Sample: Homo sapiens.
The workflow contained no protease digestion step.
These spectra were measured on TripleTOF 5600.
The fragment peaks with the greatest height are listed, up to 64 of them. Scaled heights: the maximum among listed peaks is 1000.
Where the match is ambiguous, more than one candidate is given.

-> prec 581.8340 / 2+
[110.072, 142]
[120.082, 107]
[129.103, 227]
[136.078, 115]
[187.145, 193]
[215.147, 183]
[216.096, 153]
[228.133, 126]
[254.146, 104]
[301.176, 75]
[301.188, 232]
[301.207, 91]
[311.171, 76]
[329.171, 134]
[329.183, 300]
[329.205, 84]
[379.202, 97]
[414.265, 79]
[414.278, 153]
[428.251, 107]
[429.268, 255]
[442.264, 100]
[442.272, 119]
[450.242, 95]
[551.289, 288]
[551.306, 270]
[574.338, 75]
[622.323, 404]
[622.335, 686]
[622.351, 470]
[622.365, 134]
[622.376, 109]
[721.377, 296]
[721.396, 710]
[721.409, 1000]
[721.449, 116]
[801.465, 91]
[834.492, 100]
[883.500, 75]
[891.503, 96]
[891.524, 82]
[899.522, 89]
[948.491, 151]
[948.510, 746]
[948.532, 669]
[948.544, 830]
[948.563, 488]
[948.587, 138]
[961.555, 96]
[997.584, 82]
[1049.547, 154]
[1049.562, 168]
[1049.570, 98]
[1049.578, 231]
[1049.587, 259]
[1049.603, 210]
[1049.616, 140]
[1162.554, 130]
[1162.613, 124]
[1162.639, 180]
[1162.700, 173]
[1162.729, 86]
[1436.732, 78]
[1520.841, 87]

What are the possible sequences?
- ITGGIVATAGRF, near certain, 99%

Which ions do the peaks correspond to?
379.202: y3, 450.242: y4, 551.289: y5, 622.335: y6, 721.396: y7, 834.492: y8, 891.503: y9, 948.532: y10, 1049.570: y11, 329.183: b4, 442.264: b5, 997.584: b11, 254.146: b3-18, 311.171: b4-18, 187.145: a2, 301.188: a4, 216.096: int(TGG), 228.133: int(GGI), 120.082: imm. F